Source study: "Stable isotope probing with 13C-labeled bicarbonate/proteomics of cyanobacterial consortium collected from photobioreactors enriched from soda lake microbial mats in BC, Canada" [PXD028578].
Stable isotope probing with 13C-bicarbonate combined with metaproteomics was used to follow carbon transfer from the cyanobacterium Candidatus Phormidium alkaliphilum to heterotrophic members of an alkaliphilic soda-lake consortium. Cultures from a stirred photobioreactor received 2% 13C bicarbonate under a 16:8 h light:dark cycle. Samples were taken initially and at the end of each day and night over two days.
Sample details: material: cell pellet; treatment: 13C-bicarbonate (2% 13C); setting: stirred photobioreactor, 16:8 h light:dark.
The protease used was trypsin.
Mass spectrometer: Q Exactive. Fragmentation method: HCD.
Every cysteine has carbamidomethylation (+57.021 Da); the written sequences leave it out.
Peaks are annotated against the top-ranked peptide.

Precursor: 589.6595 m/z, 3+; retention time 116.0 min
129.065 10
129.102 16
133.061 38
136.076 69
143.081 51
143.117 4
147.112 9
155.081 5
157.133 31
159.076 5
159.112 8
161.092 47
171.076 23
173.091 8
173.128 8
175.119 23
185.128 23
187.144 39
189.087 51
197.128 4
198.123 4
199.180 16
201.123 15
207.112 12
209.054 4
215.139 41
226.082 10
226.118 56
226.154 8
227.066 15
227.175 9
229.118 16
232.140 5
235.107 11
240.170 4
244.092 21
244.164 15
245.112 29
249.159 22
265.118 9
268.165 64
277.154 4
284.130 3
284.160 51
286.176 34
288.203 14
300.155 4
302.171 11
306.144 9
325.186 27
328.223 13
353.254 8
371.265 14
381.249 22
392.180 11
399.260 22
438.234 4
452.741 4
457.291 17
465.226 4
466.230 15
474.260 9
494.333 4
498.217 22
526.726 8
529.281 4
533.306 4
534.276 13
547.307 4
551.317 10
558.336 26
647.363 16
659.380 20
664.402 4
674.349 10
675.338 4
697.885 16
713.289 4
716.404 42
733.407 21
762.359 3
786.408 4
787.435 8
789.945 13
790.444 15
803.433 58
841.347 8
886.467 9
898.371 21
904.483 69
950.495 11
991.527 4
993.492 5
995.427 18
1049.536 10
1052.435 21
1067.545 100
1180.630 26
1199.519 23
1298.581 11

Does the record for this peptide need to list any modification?
No, none to report.

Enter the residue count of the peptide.
Peptide length = 17 residues.

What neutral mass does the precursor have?
In daltons, 1765.957, from (m/z − 1.00728) × 3.

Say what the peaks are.
129.10 (y1-H2O+); 136.08 (Y immonium); 147.11 (y1+); 155.08 (internal AT-H2O); 157.13 (internal LA-CO); 159.08 (internal GT); 161.09 (a2+); 171.08 (b2-H2O+); 173.09 (internal AT); 185.13 (internal LA); 187.14 (internal TL-CO); 189.09 (b2+); 197.13 (internal TL-H2O); 199.18 (internal LI-CO); 215.14 (internal TL); 226.15 (y2-H2O+); 227.18 (internal LI); 244.16 (y2+); 249.16 (internal IY-CO); 265.12 (internal YT); 268.17 (internal TLA-H2O); 277.15 (internal IY); 284.16 (b3-H2O+); 286.18 (internal TLA); 302.17 (b3+); 328.22 (internal TLI); 399.26 (internal LATL); 452.74 (y9++); 457.29 (y4+); 474.26 (b5+); 534.28 (y10++); 558.34 (y5+); 647.36 (y12++); 659.38 (y6+); 697.89 (y13++); 716.40 (y7+); 733.41 (y14++); 786.41 (y8-NH3+); 789.95 (y15++); 790.44 (y15++ 13C); 803.43 (y8+); 886.47 (y9-H2O+); 904.48 (y9+); 1049.54 (y10-H2O+); 1067.55 (y10+); 1180.63 (y11+)

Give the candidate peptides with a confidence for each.
STLATLIYTSGTTGRPK
Est. probability: 0.99
Also possible: n/a

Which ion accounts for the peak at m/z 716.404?
The peak at m/z 716.404 is the ion y7+, which here means the last 7 residues (GTTGRPK), charge 1+.